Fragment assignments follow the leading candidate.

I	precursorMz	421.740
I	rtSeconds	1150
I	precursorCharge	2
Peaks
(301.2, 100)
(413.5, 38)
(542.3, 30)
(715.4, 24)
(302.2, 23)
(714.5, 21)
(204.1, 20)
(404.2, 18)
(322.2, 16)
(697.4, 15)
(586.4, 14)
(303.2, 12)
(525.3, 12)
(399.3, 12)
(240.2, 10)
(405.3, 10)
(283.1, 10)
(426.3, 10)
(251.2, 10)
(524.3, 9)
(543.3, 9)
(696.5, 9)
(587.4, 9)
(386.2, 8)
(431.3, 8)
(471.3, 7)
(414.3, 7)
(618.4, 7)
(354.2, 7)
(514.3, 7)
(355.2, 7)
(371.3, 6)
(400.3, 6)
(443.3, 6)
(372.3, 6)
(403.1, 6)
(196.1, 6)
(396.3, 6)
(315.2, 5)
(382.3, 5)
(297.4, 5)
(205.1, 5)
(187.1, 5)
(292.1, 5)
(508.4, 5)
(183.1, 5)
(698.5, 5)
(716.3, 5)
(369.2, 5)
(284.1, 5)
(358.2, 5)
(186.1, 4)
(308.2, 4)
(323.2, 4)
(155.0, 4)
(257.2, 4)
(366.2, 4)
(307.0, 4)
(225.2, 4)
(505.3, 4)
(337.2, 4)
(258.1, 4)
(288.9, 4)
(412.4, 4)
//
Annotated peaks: 204.1 (y_2 +GK), 301.2 (y_3 +P), 471.3 (y_5 +AV), 586.4 (y_6 +D), 714.5 (y_7 +Q), 257.2 (b_2 +KQ), 443.3 (b_4 +DA), 542.3 (b_5 +V), 696.5 (b_7 +PG), 186.1 (y_2-H2O), 382.3 (y_4-H2O), 697.4 (y_7-NH3), 240.2 (b_2-NH3), 354.2 (b_3-H2O), 426.3 (b_4-NH3), 524.3 (b_5-H2O), 525.3 (b_5-NH3), 514.3 (a_5), 543.3 (b_5 iso1), 698.5 (y_7-NH3 iso1)
Peptide matches:
- KQDAVPGK - confident
Formula: C36H63N11O12
Calculated monoisotopic mass: 841.4658 Da

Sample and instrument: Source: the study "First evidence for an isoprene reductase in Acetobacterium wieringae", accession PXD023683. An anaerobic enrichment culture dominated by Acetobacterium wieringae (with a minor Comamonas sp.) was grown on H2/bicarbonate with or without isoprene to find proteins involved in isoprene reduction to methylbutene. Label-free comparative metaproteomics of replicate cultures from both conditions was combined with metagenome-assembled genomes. Recorded for this sample: organism: enrichment culture (Acetobacterium wieringae and Comamonas sp.); material: cells; medium: H2/bicarbonate minimal medium; treatment: no isoprene; time: 10 days. Digestion enzyme: trypsin. Spectra were recorded on Orbitrap Fusion Lumos using HCD fragmentation. MS2 resolution: low (0.5 m/z tolerance).